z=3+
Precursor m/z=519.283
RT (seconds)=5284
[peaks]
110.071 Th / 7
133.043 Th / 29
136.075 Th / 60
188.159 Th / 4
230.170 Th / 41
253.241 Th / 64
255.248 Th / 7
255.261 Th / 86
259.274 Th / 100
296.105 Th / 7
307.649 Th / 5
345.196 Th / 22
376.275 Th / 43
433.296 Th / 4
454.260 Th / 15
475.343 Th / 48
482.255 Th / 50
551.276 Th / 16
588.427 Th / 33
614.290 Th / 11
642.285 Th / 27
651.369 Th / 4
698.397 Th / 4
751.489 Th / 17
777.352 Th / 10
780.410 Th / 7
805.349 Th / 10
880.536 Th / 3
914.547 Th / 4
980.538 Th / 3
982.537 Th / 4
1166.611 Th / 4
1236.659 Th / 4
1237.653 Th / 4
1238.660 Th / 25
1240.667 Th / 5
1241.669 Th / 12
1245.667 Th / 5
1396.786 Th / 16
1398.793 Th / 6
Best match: [TMT6plex]-DHC[Carbamidomethyl]YYLVK[TMT6plex]
Probability: 99%
Other possibilities: none in contention
Theoretical neutral mass: 1554.8270 Da; Bond coverage: 7 of 7; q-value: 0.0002; Residues the ladder does not order: none
Matched peaks:
136.075 imm(Y)
482.255 b2
475.343 y2
376.275 y1
230.170 tag ion
588.427 y3
133.043 imm(C(cam))
642.285 b3
345.196 b1
751.489 y4
454.260 a2
614.290 a3
805.349 b4
777.352 a4
110.071 imm(H)
914.547 y5

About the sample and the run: The sample was sourced from Mytilus galloprovincialis. The sample: run type: fraction series; material: gills; mixed conditions: control, solvent control (acetone) and TDCPP 10 µg/L at 7 and 28 days; extract: high pH reversed-phase peptide fraction; fraction: fraction 7. Digestion was done with trypsin. These spectra were measured on LTQ Orbitrap Elite.